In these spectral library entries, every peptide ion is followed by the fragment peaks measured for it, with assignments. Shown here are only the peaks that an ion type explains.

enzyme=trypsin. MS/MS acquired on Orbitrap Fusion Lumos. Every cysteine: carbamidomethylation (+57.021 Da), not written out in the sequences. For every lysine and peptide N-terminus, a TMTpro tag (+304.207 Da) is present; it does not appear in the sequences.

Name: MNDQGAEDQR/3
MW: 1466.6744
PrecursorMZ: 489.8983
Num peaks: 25
175.119 121 y1
230.078 76 int. ND
244.093 51 int. DQ
285.168 39 y2-H2O
286.151 144 y2-NH3
303.178 999 y2
305.215 162 whole tag
408.261 125 a1
418.204 164 y3
436.256 713 b1
522.305 69 a2
529.235 123 y4-H2O
530.222 31 y4-NH3
547.247 348 y4
550.299 529 b2
618.284 201 y5
648.298 85 b3-NH3
658.284 27 y6-NH3
665.326 345 b3
675.305 726 y6
786.336 154 y7-NH3
793.384 51 b4
803.366 25 y7
833.381 35 b5-NH3
850.410 36 b5
Confidence in the match: 99%

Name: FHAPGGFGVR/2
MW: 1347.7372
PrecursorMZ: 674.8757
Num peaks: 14
305.214 490 whole tag
331.206 62 y3
424.288 298 a1
452.283 556 b1
538.285 198 b8 2+
561.345 205 a2
589.341 567 b2
660.380 564 b3
689.372 940 y7
743.383 155 y8-NH3
760.409 471 y8
880.440 134 y9-NH3
897.470 999 y9
1075.574 69 b8
Confidence in the match: 99%